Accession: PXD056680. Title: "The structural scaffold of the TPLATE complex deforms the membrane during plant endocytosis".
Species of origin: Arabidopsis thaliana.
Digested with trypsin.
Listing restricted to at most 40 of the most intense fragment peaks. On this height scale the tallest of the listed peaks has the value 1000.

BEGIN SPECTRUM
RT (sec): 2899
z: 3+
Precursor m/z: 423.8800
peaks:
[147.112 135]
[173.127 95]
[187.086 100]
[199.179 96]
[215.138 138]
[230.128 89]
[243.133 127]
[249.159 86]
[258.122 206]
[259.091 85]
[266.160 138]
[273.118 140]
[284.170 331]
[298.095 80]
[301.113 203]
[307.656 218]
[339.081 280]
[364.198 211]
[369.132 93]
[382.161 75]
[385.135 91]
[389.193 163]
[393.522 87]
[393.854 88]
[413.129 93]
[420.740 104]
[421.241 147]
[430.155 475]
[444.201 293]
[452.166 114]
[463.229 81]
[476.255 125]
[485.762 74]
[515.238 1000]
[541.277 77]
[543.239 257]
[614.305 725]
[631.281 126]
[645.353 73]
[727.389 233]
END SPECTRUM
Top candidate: (cam)-NEELLVAC(cam)HK, probability 0.70
Neutral mass: 1268.618 Da
Explained peaks: 515.238 is y4+; 614.305 is y5+; 430.155 is b3+; 284.170 is y2+; 444.201 is y3+; 543.239 is b4+; 727.389 is y6+; 307.656 is y5++; 364.198 is y6++; 258.122 is y4++; 301.113 is b2+; 273.118 is a2+; 215.138 is internal EL-CO; 266.160 is y2-H2O+; 147.112 is y1+; 243.133 is internal EL; 476.255 is y8-H2O++; 420.740 is y7++; 413.129 is b3-NH3+; 369.132 is internal AC(cam)H; 259.091 is internal EE; 298.095 is internal C(cam)H